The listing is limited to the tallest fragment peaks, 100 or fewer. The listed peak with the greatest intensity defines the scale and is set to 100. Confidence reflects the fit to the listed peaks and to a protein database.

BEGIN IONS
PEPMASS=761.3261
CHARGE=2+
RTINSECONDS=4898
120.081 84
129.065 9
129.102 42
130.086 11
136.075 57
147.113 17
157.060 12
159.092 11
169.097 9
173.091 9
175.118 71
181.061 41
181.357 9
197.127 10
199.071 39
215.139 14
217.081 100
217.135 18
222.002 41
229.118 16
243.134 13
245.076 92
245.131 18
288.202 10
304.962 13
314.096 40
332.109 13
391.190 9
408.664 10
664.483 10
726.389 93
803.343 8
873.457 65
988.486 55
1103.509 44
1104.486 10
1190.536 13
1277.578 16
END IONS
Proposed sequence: DESSDN[Deamidated]FGSFFLR [firm, 99%]
Modifications: deamidation on N6; Monoisotopic mass: 1520.6420 Da; Error: -2.8 ppm; Intensity explained: 60%; Protein match: Leucine-rich PPR motif-containing protein, mitochondrial (Lrpprc, Q6PB66); Residues: 365-377; Protein's organism: Mus musculus; Observed mass: 1520.638 Da; Residues whose order the peaks leave open: D1-E2, G8-F11
Fragment assignments:
120.081: immonium F
175.118: y1
217.081: a2
245.076: b2
288.202: y2
314.096: b3-H2O
332.109: b3
726.389: y6
873.457: y7
988.486: y8
1103.509: y9
1190.536: y10
1277.578: y11

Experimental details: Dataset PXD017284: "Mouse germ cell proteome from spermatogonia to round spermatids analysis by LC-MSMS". Species sampled: Mus musculus. The sample: material: male germ cells; fraction: fraction 1. The digesting enzyme was trypsin. Note that the data were acquired on Q Exactive HF with HCD fragmentation.